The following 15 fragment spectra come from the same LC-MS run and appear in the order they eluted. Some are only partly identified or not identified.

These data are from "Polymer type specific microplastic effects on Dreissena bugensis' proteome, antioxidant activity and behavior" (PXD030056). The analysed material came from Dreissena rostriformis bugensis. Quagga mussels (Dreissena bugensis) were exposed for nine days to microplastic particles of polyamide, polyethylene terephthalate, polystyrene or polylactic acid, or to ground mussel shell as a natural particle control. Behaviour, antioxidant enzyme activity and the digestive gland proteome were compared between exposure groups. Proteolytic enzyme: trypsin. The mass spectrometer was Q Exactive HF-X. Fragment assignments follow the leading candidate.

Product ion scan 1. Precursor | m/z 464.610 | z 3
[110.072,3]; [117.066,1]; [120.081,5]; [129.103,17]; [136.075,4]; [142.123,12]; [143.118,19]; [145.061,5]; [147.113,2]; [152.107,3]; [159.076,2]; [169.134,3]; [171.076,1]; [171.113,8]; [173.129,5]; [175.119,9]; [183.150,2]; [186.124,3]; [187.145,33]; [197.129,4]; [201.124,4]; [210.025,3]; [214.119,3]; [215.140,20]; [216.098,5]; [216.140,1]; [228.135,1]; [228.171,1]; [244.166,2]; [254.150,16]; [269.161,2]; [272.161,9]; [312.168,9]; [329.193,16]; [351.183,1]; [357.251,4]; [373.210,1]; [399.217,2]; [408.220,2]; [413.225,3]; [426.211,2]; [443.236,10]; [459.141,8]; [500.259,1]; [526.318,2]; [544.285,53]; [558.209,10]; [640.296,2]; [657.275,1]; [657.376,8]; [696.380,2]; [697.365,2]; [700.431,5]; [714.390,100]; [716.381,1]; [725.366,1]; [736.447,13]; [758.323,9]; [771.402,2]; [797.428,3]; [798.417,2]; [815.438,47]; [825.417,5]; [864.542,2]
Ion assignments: [(110.072, "immonium H"), (117.066, "a(2)"), (145.061, "b(2)"), (175.119, "y(1)"), (216.098, "b(3)"), (413.225, "y(3)"), (736.447, "y(6)"), (864.542, "y(7)")]
First choice: SGAVNVKPLITHR 0.75

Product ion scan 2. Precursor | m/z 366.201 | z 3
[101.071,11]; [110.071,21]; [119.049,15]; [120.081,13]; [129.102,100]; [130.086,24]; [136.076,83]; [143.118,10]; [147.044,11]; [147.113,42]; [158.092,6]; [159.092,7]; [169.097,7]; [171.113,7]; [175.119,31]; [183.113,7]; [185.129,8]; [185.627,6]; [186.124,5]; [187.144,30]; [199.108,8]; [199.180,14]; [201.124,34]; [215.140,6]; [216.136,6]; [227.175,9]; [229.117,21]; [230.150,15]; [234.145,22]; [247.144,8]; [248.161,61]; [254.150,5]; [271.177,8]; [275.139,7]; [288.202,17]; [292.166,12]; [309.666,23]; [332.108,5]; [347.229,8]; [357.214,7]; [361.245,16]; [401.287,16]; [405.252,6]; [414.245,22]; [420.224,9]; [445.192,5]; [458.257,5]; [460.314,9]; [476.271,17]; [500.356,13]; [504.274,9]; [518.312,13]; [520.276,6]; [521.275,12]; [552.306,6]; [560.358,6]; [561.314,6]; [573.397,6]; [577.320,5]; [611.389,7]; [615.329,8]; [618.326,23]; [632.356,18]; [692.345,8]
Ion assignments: none made
First choice: not identified

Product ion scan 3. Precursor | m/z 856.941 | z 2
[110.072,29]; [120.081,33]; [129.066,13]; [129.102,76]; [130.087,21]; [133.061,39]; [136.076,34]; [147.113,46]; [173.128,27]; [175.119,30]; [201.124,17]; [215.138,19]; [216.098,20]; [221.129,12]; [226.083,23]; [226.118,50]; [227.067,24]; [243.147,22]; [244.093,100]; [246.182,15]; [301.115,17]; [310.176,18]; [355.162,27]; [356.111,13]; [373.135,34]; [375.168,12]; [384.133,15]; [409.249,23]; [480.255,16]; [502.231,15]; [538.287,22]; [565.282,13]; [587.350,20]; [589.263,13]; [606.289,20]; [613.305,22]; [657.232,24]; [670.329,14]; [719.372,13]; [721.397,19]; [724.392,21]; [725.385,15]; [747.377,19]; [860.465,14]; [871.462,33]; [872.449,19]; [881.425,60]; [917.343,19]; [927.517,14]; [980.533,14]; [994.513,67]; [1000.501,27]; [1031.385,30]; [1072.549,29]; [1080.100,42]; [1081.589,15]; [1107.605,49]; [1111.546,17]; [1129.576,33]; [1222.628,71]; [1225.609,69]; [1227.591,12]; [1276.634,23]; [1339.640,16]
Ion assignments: none made
First choice: unidentified

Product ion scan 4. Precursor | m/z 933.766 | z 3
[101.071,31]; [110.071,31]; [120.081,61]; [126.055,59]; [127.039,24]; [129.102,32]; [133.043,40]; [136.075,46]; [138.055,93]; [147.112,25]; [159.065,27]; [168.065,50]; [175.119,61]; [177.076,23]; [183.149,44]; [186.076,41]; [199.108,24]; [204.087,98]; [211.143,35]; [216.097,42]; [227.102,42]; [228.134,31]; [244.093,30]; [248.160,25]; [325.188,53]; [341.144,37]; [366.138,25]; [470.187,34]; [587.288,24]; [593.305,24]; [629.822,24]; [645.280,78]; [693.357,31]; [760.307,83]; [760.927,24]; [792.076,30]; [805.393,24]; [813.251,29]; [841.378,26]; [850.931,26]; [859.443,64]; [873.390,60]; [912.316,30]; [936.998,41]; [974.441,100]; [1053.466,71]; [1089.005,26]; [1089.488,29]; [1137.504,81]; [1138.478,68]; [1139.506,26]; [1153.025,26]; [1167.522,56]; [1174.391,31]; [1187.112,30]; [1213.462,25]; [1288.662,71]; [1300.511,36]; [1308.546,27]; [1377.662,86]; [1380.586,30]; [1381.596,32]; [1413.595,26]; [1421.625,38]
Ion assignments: [(120.081, "immonium F"), (133.043, "immonium C(cam)"), (136.075, "immonium Y"), (175.119, "y(1)"), (693.357, "b(12)(2+)"), (1300.511, "y(11)"), (1413.595, "y(12)")]
First choice: FPRGDEDKDLIVISGAEDDVYEC[Carbamidomethyl]R via the M+1 peak 0.60

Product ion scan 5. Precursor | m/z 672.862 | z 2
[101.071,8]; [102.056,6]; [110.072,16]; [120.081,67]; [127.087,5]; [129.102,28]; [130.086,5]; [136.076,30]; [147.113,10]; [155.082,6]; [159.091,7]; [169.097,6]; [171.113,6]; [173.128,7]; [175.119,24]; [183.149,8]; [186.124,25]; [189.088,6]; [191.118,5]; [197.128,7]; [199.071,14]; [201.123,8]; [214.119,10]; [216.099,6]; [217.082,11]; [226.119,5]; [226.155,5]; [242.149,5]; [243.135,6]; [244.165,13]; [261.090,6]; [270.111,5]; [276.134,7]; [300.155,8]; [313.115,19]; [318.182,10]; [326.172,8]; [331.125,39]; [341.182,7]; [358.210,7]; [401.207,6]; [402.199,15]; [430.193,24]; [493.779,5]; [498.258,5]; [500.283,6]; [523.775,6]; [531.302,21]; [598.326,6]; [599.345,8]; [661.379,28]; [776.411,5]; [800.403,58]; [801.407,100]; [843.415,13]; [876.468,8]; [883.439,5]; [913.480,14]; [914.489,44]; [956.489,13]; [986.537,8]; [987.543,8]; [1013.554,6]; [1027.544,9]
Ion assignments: [(102.056, "immonium E"), (120.081, "immonium F"), (129.102, "y(1)-H2O"), (130.086, "y(1)-NH3"), (147.113, "y(1)"), (171.113, "b(2)"), (226.155, "y(2)-H2O"), (244.165, "y(2)"), (318.182, "b(3)"), (341.182, "y(3)-NH3"), (358.210, "y(3)"), (843.415, "y(8)"), (1027.544, "y(10)")]
First choice: IGFALDEGLANPK 0.98
Molecular formula: C61H97N15O19 | Share of listed intensity explained: 21% | Bonds covered: 6 of 12 | Stretches of unproven order: I1-G2, A4-L5, D6-A10

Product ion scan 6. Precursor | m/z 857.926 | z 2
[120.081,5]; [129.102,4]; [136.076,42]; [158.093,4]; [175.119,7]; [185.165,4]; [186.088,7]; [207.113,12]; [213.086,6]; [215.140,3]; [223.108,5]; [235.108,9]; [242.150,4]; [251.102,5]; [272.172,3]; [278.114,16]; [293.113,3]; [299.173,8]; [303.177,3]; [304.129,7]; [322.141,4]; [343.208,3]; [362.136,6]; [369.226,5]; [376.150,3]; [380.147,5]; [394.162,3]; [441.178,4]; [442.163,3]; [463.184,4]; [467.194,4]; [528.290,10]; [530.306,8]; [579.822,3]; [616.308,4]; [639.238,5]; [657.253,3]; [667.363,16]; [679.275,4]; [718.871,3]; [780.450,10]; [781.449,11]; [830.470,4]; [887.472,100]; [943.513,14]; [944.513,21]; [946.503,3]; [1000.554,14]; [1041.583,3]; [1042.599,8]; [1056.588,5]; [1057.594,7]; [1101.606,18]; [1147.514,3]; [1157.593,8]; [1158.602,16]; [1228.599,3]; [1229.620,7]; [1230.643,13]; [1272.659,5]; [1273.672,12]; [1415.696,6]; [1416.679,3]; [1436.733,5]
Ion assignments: [(120.081, "immonium F"), (136.076, "immonium Y"), (158.093, "y(1)-NH3"), (175.119, "y(1)"), (186.088, "internal GGA"), (207.113, "a(2)"), (215.140, "internal TL"), (223.108, "internal SY-CO"), (235.108, "b(2)"), (251.102, "internal SY"), (272.172, "y(2)"), (293.113, "internal YE"), (304.129, "b(3)-H2O"), (322.141, "b(3)"), (343.208, "y(3)"), (362.136, "internal SYE-H2O"), (376.150, "internal YET-H2O"), (380.147, "internal SYE"), (394.162, "internal YET"), (467.194, "b(4)-H2O"), (528.290, "y(6)"), (887.472, "y(9)"), (1000.554, "y(10)"), (1101.606, "y(11)"), (1230.643, "y(12)")]
First choice: SFSYETLPYVGGAAPR 0.75

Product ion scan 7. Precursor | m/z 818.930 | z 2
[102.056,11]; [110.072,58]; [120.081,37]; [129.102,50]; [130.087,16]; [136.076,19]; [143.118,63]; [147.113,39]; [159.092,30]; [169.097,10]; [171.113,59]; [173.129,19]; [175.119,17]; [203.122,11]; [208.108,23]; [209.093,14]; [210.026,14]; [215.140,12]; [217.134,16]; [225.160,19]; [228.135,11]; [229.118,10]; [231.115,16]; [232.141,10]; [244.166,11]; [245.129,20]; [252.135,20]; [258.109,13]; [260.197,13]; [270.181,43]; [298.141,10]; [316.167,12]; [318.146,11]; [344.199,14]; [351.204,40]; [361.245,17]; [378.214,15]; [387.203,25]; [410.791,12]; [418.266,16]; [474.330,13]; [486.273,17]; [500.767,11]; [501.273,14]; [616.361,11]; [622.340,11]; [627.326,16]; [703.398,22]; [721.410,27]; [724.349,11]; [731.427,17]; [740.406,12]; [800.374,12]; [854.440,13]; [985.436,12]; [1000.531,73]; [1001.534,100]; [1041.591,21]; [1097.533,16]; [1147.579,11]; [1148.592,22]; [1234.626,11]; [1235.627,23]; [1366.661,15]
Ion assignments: [(102.056, "immonium E"), (120.081, "immonium F"), (129.102, "y(1)-H2O"), (130.087, "y(1)-NH3"), (143.118, "a(2)"), (147.113, "y(1)"), (171.113, "b(2)"), (258.109, "internal AEG"), (260.197, "y(2)"), (270.181, "b(3)"), (298.141, "internal PAE"), (316.167, "internal FPA"), (318.146, "internal VMS"), (418.266, "y(4)"), (500.767, "y(10)(2+)"), (501.273, "y(10)(2+) 13C"), (703.398, "y(7)"), (1000.531, "y(10)"), (1001.534, "y(10) 13C"), (1234.626, "y(12)"), (1235.627, "y(12) 13C")]
First choice: VAVMSFPAEGVESAIK via the M+2 peak 0.99
Molecular formula: C73H119N17O23S | Share of listed intensity explained: 47% | Bonds covered: 8 of 15 | From protein: Cyclin-G-associated kinase (DPMN_056752, A0A9D4CT46) | Residues: 405-420 | Stretches of unproven order: V1-A2, S5-F6, P7-E9, G10-E12, S13-A14

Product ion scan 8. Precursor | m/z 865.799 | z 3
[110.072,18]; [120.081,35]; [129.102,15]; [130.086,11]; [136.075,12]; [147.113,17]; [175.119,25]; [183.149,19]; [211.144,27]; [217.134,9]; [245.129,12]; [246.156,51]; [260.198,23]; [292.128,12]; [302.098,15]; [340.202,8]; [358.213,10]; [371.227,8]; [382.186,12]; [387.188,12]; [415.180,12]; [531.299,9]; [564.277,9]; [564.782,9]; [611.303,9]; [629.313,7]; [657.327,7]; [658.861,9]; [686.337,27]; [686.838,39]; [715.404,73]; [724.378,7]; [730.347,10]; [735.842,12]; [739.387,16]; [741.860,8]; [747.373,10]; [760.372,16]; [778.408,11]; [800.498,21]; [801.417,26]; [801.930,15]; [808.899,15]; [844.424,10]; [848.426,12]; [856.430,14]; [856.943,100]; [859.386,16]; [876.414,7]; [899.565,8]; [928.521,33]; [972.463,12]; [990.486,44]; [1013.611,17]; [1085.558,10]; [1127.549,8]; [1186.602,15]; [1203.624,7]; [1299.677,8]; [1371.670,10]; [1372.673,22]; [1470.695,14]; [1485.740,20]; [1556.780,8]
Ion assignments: [(110.072, "immonium H"), (120.081, "immonium F"), (136.075, "immonium Y"), (175.119, "y(1)"), (292.128, "b(3)"), (371.227, "internal VGTL"), (741.860, "b(14)(2+)"), (800.498, "y(7)"), (899.565, "y(8)"), (1013.611, "y(9)")]
First choice: SGFTPLHIASHYGNVNVGTLLIQR via the M+1 peak 0.90
Molecular formula: C117H184N34O33 | Share of listed intensity explained: 14% | Bonds covered: 6 of 23 | From protein: Ankyrin (DPMN_032706, A0A9D4RKC4) | Residues: 210-233 | Stretches of unproven order: S1-F3, T4-N14, G18-Q23

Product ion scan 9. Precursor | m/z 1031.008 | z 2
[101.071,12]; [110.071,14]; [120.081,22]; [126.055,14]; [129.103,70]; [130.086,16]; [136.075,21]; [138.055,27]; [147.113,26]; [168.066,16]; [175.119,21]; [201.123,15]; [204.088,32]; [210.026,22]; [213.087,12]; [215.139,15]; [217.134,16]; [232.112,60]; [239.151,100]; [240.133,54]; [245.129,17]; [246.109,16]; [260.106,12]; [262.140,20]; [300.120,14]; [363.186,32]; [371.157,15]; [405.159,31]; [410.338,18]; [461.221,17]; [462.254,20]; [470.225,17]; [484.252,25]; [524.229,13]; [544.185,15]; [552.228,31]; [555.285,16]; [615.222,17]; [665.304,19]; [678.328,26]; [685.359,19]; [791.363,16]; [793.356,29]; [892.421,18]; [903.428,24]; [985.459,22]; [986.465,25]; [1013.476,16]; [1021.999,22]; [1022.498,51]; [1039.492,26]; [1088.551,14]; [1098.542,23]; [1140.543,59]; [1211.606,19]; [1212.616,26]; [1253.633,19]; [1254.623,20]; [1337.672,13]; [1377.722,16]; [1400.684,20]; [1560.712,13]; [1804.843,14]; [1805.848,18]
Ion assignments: none made
First choice: unassigned

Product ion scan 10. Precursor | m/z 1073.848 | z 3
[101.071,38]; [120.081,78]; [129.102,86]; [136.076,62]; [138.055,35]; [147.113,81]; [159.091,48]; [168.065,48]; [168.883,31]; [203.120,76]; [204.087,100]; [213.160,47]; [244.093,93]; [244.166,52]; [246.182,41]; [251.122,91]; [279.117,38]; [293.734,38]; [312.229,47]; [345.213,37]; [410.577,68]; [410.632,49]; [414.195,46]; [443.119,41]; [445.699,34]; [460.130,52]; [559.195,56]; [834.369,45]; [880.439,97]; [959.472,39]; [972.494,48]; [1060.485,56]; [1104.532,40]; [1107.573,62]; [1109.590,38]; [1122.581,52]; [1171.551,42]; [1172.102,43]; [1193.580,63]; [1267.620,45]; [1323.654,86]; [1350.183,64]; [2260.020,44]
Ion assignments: [(101.071, "immonium Q"), (120.081, "immonium F"), (129.102, "y(1)-H2O"), (136.076, "immonium Y"), (147.113, "y(1)"), (246.182, "y(2)"), (460.130, "b(4)"), (559.195, "b(5)"), (834.369, "b(7)"), (880.439, "y(8)"), (1060.485, "b(9)-H2O"), (1107.573, "y(10)"), (1193.580, "y(21)(2+)")]
First choice: N[Deamidated]DDNVKFPFQVSFSDENKNLPSGTYEVK 0.45; or NDDN[Deamidated]VKFPFQVSFSDENKNLPSGTYEVK 0.40
The doubt is over which residue is modified.
From protein: Translocon-associated protein subunit delta (DPMN_004582, A0A9D4MRZ3) | Residues: 79-106

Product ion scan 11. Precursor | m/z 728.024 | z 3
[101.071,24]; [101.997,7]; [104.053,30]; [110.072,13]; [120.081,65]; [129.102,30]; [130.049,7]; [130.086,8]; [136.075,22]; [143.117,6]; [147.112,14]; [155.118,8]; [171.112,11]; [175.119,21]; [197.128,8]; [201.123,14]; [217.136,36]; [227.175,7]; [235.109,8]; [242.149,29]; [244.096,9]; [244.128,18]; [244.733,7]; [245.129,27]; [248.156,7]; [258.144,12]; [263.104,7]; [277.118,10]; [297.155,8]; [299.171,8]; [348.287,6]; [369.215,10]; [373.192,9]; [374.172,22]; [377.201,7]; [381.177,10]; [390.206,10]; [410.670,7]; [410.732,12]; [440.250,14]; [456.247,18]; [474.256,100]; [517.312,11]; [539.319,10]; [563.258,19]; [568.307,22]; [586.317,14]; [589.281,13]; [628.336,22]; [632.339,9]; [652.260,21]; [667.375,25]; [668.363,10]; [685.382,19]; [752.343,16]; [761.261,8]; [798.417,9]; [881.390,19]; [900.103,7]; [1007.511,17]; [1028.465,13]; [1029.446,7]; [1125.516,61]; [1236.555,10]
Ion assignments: none made
First choice: no peptide assigned

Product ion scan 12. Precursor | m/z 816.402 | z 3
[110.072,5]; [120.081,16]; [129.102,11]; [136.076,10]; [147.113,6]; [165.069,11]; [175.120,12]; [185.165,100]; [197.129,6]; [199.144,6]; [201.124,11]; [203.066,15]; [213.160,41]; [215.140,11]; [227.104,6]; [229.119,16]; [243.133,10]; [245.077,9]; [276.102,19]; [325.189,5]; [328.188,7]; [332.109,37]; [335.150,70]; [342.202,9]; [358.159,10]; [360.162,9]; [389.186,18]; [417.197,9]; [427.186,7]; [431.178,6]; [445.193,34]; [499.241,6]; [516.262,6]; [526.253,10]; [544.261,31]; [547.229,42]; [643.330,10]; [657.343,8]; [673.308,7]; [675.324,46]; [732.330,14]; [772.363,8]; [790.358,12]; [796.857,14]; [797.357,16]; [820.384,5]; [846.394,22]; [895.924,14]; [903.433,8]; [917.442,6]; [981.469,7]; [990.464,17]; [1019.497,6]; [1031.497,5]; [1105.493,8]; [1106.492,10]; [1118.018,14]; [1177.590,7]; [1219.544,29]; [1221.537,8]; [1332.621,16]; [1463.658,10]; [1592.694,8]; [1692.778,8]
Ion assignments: [(175.120, "y(1)"), (185.165, "a(2)"), (199.144, "internal VV"), (201.124, "internal SL"), (203.066, "internal SD"), (213.160, "b(2)"), (215.140, "internal EL-CO"), (229.119, "internal VE"), (243.133, "internal EL"), (245.077, "internal DE"), (328.188, "internal VVE"), (332.109, "internal SDE"), (335.150, "y(2)"), (342.202, "internal ELV"), (358.159, "internal DEL"), (360.162, "internal VEM"), (431.178, "internal VSDE"), (445.193, "internal SDEL"), (526.253, "b(5)-H2O"), (544.261, "b(5)"), (657.343, "b(6)"), (675.324, "y(5)"), (732.330, "y(12)(2+)"), (790.358, "y(6)"), (796.857, "y(13)(2+)"), (797.357, "y(13)(2+) 13C"), (846.394, "y(14)(2+)"), (895.924, "y(15)(2+)"), (903.433, "y(7)"), (990.464, "y(8)"), (1105.493, "y(9)"), (1106.492, "y(9) 13C"), (1118.018, "y(19)(2+)"), (1219.544, "y(10)"), (1332.621, "y(11)"), (1463.658, "y(12)"), (1592.694, "y(13)")]
First choice: LVSDELVVEMINDSLDK[Formyl]P[Oxidation]AC[Carbamidomethyl]R 0.40

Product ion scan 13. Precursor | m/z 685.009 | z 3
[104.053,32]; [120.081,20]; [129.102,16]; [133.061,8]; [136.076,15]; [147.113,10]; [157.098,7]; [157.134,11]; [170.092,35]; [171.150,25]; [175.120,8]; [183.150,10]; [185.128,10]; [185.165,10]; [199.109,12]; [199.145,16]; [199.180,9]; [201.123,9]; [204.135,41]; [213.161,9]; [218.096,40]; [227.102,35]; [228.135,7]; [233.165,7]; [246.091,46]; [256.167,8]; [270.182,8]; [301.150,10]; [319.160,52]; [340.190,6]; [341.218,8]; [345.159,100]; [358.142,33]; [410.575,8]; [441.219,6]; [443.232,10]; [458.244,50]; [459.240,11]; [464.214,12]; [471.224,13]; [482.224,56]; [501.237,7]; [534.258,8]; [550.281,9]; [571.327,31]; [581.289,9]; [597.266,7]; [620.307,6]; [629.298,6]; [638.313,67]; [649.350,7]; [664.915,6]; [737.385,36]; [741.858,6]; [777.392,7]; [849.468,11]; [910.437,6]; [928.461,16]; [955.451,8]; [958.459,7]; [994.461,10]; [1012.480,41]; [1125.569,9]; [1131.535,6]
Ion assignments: [(104.053, "immonium M"), (129.102, "y(1)-H2O"), (136.076, "immonium Y"), (147.113, "y(1)"), (157.098, "internal VG"), (185.165, "internal VI-CO"), (199.109, "internal PE-CO"), (204.135, "y(2)"), (213.161, "internal VI"), (218.096, "a(2)"), (227.102, "internal PE"), (246.091, "b(2)"), (256.167, "internal VGV"), (301.150, "y(3)-H2O"), (319.160, "y(3)"), (345.159, "b(3)"), (358.142, "internal PEM"), (441.219, "b(4)-NH3"), (458.244, "b(4)"), (464.214, "y(4)-H2O"), (471.224, "internal IPEM"), (482.224, "y(4)"), (571.327, "b(5)"), (581.289, "y(5)"), (638.313, "y(6)"), (737.385, "y(7)"), (741.858, "y(14)(2+)"), (928.461, "b(8)"), (955.451, "y(9)"), (994.461, "y(10)-H2O"), (1012.480, "y(10)"), (1125.569, "y(11)")]
First choice: NMVIIPEMIGSMVGVYN[Deamidated]GK 0.99
Molecular formula: C90H149N21O27S3 | Share of listed intensity explained: 73% | Bonds covered: 14 of 18 | From protein: 40S ribosomal protein S15 (DPMN_107047, A0A9D4QKN1) | Residues: 82-100 | Stretches of unproven order: N1-M2, P6-M8, S11-M12

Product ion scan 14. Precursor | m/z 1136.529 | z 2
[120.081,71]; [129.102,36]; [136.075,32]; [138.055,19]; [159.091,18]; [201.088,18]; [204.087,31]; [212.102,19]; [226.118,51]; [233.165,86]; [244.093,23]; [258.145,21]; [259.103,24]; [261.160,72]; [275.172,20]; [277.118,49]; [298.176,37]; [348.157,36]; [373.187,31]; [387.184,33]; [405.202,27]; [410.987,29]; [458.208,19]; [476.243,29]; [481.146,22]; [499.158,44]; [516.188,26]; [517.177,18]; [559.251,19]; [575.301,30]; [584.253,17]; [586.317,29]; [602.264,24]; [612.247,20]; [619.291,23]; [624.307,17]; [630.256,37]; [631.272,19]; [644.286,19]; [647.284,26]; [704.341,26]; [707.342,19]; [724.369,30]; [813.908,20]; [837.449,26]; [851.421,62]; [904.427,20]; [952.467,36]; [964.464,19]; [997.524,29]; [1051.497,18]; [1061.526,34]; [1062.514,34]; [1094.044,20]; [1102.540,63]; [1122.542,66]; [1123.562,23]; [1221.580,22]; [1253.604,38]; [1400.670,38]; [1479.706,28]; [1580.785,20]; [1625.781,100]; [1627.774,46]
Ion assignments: [(120.081, "immonium F"), (129.102, "y(1)-H2O"), (258.145, "y(2)-H2O"), (259.103, "internal GNS"), (348.157, "internal FEA"), (373.187, "internal PQF"), (387.184, "y(3)-H2O"), (405.202, "y(3)"), (516.188, "b(6)-H2O"), (517.177, "b(6)-NH3"), (575.301, "y(5)"), (630.256, "b(7)-NH3"), (647.284, "b(7)"), (704.341, "y(6)"), (851.421, "y(7)"), (1253.604, "y(11)"), (1400.670, "y(12)"), (1625.781, "y(14)")]
First choice: SMGNSGLPQFMGTIFEAVQ[Deamidated]EK 0.90
Molecular formula: C99H154N24O33S2 | Share of listed intensity explained: 33% | Bonds covered: 7 of 20 | From protein: Vitellogenin domain-containing protein (DPMN_026668, A0A9D4LTV2) | Residues: 472-492 | Stretches of unproven order: S1-L7, P8-Q9, M11-I14, A17-V18, Q19-K21

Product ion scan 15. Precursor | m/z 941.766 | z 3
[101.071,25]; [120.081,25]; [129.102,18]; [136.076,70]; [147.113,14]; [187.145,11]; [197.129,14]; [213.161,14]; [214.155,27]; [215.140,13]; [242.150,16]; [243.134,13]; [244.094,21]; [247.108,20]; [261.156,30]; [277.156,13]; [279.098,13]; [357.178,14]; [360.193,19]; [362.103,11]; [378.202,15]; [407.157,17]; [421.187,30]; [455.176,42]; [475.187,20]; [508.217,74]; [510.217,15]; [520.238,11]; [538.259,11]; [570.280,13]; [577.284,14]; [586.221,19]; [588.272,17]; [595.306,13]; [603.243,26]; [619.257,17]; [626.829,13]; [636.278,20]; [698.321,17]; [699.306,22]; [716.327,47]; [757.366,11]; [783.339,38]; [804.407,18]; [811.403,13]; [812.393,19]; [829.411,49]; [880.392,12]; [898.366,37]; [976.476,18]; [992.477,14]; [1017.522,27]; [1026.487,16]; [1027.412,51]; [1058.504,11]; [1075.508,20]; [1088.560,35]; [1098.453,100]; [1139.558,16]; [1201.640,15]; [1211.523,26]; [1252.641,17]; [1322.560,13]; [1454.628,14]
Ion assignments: [(101.071, "a(1)"), (120.081, "immonium F"), (129.102, "y(1)-H2O"), (136.076, "immonium Y"), (147.113, "y(1)"), (187.145, "internal TL-CO"), (197.129, "internal TL-H2O"), (214.155, "a(2)"), (215.140, "internal TL"), (242.150, "b(2)"), (244.094, "internal DQ"), (261.156, "y(2)"), (277.156, "internal LY"), (279.098, "internal YD"), (357.178, "b(3)"), (360.193, "internal LYT-H2O"), (362.103, "internal DDM"), (378.202, "internal LYT"), (407.157, "internal YDQ"), (455.176, "b(4)-NH3"), (475.187, "internal IDDM"), (520.238, "internal LYDQ"), (586.221, "b(5)-NH3"), (603.243, "b(5)"), (698.321, "b(6)-H2O"), (699.306, "b(6)-NH3"), (716.327, "b(6)"), (811.403, "b(7)-H2O"), (812.393, "b(7)-NH3"), (829.411, "b(7)"), (992.477, "b(8)"), (1075.508, "b(9)-H2O"), (1098.453, "y(9)"), (1211.523, "y(10)"), (1322.560, "y(11)-NH3"), (1454.628, "y(12)")]
First choice: QIDDMILYTLYDQLQEDFQSCNK 0.99
Molecular formula: C123H187N29O43S2 | Share of listed intensity explained: 59% | Bonds covered: 11 of 22 | From protein: Thymus-specific serine protease (DPMN_171777, A0A9D4E1T4) | Residues: 232-254 | Stretches of unproven order: Q1-I2, D4-M5, T9-Y11, D12-Q13, Q15-C21